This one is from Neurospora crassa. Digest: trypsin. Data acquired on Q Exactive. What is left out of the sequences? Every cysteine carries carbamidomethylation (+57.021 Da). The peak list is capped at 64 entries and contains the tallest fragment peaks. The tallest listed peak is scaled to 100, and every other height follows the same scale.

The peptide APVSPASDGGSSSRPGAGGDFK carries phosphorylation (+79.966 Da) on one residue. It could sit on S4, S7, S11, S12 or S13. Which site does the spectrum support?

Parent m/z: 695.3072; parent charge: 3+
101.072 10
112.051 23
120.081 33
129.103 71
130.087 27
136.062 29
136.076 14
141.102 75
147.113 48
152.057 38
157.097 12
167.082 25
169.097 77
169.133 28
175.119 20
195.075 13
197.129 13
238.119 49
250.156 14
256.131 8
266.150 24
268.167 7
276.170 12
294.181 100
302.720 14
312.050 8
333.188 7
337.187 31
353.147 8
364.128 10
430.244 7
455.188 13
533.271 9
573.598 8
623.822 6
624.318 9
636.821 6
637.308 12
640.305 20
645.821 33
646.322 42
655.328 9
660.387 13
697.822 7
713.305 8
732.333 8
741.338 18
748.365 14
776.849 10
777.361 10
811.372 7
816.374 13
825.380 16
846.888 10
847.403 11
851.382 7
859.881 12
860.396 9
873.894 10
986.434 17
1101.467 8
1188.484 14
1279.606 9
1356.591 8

The ions y16^2+ at 741.338, y17^2+ at 776.849 and y18^2+ at 825.380 fit S4 and not S7. Ion evidence (y14^2+ at 640.305, y16^2+ at 741.338 and y18^2+ at 825.380) fits S4, not S11. Compatible with y14^2+ at 640.305, y16^2+ at 741.338 and y18^2+ at 825.380: S4. Not compatible: S12. Site = S4; peptide = APVS(+79.97)PASDGGSSSRPGAGGDFK.

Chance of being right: 98%
Ion assignments: imm. F 120.081, y1-18 129.103, y1-17 130.087, a2 141.102, y1 147.113, b2 169.097, int. PV-28 169.133, int. PV 197.129, int. PAS-18 238.119, b3-18 250.156, int. PAS 256.131, b3 268.167, y2-18 276.170, y2 294.181, b4-98 337.187, int. PVS(+79.97) 364.128, int. PGAGGD 455.188, y14^2+ 640.305, y15^2+ 697.822, y16^2+ 741.338, y8 748.365, y17^2+ 776.849, y18-18^2+ 816.374, y18^2+ 825.380, b20-98^2+ 846.888, y19-98^2+ 859.881, y14 1279.606